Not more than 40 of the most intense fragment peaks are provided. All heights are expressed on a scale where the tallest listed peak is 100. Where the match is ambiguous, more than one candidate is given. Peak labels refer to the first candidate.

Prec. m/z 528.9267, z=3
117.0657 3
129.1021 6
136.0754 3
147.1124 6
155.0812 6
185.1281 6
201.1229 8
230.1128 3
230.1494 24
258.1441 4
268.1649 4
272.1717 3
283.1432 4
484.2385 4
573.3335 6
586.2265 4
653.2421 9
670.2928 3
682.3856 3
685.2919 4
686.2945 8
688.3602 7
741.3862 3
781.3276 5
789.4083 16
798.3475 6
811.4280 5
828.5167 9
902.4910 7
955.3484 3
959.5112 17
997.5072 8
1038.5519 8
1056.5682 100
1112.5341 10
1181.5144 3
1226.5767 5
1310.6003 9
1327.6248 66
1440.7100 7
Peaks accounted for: [(147.1124, "y1 +K"), (682.3856, "y6"), (811.4280, "y7 +E"), (997.5072, "y8 +W"), (1112.5341, "y9 +D"), (1226.5767, "y10 +N"), (1327.6248, "y11 +T"), (1440.7100, "y12 +L"), (258.1441, "b2 +[+57.0215]-SL"), (670.2928, "b11++"), (129.1021, "y1-H2O"), (1310.6003, "y11-NH3"), (117.0657, "a1"), (230.1494, "a2")]
Rank 1: [+57.0215]-SLTNDWEDHLAVK (prob. 70%)
Observed mass: 1583.758 Da

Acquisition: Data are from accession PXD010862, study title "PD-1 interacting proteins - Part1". The analysed material came from Mus musculus. The sample: material: CD4+ effector T cells; extract: Strep-Tactin affinity purification of PD-1 complexes. Protease: trypsin. Measured on Orbitrap Fusion Lumos. Note that fragments of known charge are reported as if singly charged.